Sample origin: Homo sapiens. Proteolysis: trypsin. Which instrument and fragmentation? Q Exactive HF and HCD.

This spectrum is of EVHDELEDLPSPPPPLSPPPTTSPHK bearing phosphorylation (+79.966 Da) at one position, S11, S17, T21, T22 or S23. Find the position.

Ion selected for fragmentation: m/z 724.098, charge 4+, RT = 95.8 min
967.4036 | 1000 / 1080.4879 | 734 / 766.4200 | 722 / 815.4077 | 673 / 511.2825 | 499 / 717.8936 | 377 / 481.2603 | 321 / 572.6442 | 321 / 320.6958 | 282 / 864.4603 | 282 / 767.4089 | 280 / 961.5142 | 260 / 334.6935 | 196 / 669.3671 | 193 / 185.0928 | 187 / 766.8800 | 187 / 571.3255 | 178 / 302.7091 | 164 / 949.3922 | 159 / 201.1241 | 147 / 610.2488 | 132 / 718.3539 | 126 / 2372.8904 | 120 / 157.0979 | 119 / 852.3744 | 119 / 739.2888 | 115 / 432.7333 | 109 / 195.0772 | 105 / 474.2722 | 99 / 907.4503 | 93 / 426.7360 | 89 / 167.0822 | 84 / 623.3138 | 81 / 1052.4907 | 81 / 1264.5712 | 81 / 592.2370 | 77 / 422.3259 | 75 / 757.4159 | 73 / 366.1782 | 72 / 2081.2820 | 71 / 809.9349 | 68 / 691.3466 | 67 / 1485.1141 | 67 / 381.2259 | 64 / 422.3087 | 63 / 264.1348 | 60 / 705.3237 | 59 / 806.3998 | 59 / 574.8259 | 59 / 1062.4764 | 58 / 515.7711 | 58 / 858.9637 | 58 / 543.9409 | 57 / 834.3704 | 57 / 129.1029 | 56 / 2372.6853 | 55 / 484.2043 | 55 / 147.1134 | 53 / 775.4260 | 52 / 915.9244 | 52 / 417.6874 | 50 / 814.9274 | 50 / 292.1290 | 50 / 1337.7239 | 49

Site: S17. Peptide: EVHDELEDLPSPPPPLS[+79.9663]PPPTTSPHK. Ion evidence (y9++ at 481.2603, y7 at 767.4089 and y8 at 864.4603) fits S17, not T21. S17, not T22, is consistent with y9++ at 481.2603, y7 at 767.4089 and y8 at 864.4603. A modification at S17 accounts for y13++ at 718.3539, y14++ at 766.8800 and y15++ at 815.4077, whereas one at S11 does not.

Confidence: near certain
Ions assigned:
* 129.1029 = y1-H2O
* 147.1134 = y1
* 157.0979 = internal PS-CO
* 167.0822 = internal PS-H2O
* 185.0928 = internal PS
* 201.1241 = a2
* 366.1782 = b3
* 381.2259 = y3
* 417.6874 = b7-H2O++
* 432.7333 = y8++
* 481.2603 = y9++
* 484.2043 = b8++
* 515.7711 = y10-H3PO4++
* 543.9409 = y15+++
* 592.2370 = b5-H2O
* 610.2488 = b5
* 669.3671 = y13-H3PO4++
* 705.3237 = b6-H2O
* 717.8936 = y14-H3PO4++
* 718.3539 = y13++
* 766.4200 = y15-H3PO4++
* 766.8800 = y14++
* 767.4089 = y7
* 806.3998 = y15-H2O++
* 809.9349 = y16-H3PO4++
* 815.4077 = y15++
* 834.3704 = b7-H2O
* 852.3744 = b7
* 864.4603 = y8
* 907.4503 = y17++
* 949.3922 = b8-H2O
* 961.5142 = y9
* 967.4036 = b8
* 1052.4907 = a9
* 1062.4764 = b9-H2O
* 1080.4879 = b9
* 1264.5712 = b11
* 1337.7239 = y13-H3PO4